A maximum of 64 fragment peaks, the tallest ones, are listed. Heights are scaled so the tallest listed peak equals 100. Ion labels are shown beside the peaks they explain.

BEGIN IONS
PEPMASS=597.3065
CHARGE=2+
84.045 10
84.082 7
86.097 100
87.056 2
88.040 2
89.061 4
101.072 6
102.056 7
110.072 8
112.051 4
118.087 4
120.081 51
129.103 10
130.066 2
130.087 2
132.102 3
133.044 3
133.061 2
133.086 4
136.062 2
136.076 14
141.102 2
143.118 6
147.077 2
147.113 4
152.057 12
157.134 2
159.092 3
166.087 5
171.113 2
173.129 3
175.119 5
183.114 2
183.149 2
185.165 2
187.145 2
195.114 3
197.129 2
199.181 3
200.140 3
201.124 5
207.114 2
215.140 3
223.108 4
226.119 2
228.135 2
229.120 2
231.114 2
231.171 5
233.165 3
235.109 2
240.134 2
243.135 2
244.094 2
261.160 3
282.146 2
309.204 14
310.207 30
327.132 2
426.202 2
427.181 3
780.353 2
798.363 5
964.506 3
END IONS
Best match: no peptide assigned

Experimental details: The sample comes from Mus musculus. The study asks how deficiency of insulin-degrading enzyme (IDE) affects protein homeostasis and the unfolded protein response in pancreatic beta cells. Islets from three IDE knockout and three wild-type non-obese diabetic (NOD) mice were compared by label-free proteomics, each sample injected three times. The sample: strain: NOD; material: pancreatic islets. Protein cleavage by trypsin. Instrument = timsTOF. Fragment peaks have been charge-reduced to 1+ wherever their charge could be determined.